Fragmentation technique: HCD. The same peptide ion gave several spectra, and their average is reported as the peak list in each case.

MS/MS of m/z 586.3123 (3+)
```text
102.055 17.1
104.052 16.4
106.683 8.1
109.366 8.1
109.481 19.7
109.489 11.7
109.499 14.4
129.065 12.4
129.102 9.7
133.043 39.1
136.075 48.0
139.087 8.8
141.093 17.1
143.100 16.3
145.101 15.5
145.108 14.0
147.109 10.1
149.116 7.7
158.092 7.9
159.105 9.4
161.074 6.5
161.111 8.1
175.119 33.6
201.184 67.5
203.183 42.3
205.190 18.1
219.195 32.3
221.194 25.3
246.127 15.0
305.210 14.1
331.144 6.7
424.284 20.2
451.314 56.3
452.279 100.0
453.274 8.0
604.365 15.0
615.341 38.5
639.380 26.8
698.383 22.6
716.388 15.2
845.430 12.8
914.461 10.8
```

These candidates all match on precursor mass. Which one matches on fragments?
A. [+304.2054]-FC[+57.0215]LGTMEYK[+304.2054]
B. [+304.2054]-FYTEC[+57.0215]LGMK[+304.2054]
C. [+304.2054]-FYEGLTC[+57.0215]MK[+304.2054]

Selected: B, [+304.2054]-FYTEC[+57.0215]LGMK[+304.2054].

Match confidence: very strong, 99%
What each peak is:
102.055  Imm-E
104.052  Imm-M
133.043  Imm-C(cam)
136.075  Imm-Y
305.210  whole tag
331.144  internal C[+57.0215]LG
424.284  a1
451.314  y1
452.279  b1
453.274  b1 M+1
615.341  b2
639.380  y3
698.383  b3-H2O
716.388  b3
845.430  b4